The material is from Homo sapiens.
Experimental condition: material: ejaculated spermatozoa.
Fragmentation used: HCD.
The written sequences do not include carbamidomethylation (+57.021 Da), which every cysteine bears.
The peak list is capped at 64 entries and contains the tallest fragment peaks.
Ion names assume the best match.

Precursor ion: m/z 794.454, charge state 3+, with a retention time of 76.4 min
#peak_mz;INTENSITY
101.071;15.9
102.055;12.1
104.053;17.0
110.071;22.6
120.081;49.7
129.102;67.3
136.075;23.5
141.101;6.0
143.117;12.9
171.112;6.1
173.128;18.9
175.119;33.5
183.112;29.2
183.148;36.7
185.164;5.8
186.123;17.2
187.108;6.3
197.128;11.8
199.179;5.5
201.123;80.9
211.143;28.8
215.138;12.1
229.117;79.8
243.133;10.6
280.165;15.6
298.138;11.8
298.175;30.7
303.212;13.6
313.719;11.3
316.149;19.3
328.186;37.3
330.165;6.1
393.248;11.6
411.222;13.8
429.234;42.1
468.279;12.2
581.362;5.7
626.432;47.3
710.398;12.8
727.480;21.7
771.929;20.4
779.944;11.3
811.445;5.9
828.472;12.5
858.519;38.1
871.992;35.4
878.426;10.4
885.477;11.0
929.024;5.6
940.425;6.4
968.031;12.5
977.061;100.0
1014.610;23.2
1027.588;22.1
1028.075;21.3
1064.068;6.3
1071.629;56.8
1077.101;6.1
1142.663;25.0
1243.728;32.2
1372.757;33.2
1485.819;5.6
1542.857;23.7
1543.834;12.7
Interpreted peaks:
  977.061 y19++
  201.123 a2
  229.117 b2
  1071.629 y10
  626.432 y5
  429.234 b4
  858.519 y7
  328.186 b3
  183.148 int(PL-CO)
  871.992 y17++
  175.119 y1
  1372.757 y13
  1243.728 y12
  298.175 int(VTP)
  211.143 int(PL)
  1142.663 y11
  1542.857 y15
  1014.610 y9
  1027.588 y20++
  727.480 y6
  771.929 y15++
  316.149 int(DVT)
  104.053 imm(M)
  280.165 int(VTP-H2O)
  411.222 b4-H2O
  303.212 y2
  143.117 int(LG-CO)
  828.472 y16++
  468.279 int(PLSLG)
  102.055 imm(E)
  215.138 int(IE-CO)
  298.138 int(DVT-H2O)
  313.719 y5++
  243.133 int(IE)
  171.112 int(LG)
  581.362 int(PLSLGI)
  1485.819 y14
Ranking:
- LDVTPLSLGIETAGGVMTPLIKR, 99%
Modifications: none | Elemental formula: C106H185N27O32S | Bond coverage: 17 of 22 | Protein match: Heat shock-related 70 kDa protein 2 (HSPA2, P54652) | Taxon: Homo sapiens | Neutral mass: 2380.340 Da